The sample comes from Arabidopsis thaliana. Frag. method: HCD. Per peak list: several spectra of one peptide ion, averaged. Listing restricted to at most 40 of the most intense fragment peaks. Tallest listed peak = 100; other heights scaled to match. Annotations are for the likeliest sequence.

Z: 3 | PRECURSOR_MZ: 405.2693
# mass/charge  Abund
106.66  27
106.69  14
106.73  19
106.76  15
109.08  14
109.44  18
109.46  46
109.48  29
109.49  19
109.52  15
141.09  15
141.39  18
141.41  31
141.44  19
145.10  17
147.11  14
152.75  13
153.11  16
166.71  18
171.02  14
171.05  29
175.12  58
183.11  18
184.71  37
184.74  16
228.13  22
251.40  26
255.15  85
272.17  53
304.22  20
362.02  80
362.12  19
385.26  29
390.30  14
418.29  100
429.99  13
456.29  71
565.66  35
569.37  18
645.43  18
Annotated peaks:
- y1, 175.12
- y2, 272.17
- y3, 385.26
- y4, 456.29
- y5, 569.37
- b1, 418.29
- b3, 645.43
- y2-NH3, 255.15
- a1, 390.30
Suggested sequence: [iTRAQ8plex]-LINLALPR 99%
Elemental formula: C49[13C]7H100N15[15N]O13
Intensity explained: 39%
Cleavages seen: 6 of 7
Species: Arabidopsis thaliana
Residues whose order the peaks leave open: I2-N3